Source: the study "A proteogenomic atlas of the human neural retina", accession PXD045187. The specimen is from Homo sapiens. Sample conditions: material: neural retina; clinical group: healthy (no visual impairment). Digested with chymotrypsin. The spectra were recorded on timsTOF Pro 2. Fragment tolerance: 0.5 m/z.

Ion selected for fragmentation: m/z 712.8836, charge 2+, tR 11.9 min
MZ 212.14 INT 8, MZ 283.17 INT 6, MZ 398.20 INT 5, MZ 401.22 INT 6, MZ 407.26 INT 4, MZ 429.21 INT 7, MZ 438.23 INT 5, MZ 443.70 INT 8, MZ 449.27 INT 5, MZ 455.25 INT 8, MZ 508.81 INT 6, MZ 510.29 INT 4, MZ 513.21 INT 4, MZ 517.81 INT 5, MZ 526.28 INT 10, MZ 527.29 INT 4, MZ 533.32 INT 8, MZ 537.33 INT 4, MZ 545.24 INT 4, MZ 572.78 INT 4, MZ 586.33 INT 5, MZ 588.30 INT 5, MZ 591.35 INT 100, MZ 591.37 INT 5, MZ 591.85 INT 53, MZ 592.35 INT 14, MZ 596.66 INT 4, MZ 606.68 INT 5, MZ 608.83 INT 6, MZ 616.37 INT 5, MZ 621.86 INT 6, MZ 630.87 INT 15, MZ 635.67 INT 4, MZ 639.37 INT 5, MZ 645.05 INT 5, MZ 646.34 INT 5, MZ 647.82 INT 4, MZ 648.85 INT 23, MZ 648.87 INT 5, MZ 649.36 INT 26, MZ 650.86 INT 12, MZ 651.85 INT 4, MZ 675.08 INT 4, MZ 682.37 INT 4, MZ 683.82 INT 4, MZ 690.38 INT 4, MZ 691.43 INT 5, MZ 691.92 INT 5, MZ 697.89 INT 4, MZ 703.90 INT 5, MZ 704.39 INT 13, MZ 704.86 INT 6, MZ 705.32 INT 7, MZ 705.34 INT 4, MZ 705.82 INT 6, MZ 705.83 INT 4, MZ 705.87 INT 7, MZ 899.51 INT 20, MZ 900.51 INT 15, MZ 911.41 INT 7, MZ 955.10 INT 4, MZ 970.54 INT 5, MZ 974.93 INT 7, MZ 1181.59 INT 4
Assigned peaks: b4-NH3 438.23, b4 455.25, b5 526.28, b5 isotope 527.29, y11++ 591.35, y12++ 648.85, y8 899.51, y9 970.54, y11 1181.59
Proposed peptide: KDPNAPKRPPSAF 90%
Chemical formula: C64H101N19O18 | Theoretical neutral mass: 1423.7572 Da | Error: -3.2 ppm | Explained intensity: 31% | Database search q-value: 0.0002 | Observed mass: 1423.753 Da | Order not shown by the fragments: P3-N4, P6-F13